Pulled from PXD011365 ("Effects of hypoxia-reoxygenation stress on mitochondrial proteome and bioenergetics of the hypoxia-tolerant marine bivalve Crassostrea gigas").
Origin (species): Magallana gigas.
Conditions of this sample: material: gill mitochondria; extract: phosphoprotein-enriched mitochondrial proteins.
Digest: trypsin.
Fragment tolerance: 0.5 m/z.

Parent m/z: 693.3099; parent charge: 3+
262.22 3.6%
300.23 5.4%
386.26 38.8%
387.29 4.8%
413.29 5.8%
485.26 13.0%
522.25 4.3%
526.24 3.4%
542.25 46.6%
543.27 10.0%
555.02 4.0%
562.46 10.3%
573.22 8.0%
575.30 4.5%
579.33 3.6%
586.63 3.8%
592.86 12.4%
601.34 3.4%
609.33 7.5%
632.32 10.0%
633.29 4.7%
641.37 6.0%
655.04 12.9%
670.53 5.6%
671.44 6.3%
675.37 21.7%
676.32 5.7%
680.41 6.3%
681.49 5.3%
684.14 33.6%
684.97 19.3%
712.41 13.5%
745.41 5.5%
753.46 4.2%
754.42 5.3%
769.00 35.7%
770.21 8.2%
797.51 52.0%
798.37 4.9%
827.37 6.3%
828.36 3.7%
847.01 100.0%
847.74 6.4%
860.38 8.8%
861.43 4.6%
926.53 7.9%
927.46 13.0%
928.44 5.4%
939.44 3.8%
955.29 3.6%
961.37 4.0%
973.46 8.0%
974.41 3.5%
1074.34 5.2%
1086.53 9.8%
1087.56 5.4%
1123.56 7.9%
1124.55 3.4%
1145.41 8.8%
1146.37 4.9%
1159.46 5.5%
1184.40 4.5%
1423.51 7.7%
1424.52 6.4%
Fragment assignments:
- 386.26: y3
- 387.29: y3+i
- 485.26: y4
- 542.25: y5
- 543.27: y5+i
- 573.22: b9^2
- 655.04: b10^2
- 712.41: b11^2
- 745.41: y13-18^2
- 754.42: y13^2
- 769.00: b12^2
- 797.51: b13^2
- 847.01: b14^2
- 961.37: b7
- 1074.34: b8
- 1145.41: b9
- 1146.37: b9+i
- 1423.51: b11
- 1424.52: b11+i
Plausible peptides:
1. YYDEM[+15.9949]NELAYDLGVPNR 0.99
Mods: oxidation on M5
Formula: C91H132N22O32S
Calculated mass: 2076.9099 Da
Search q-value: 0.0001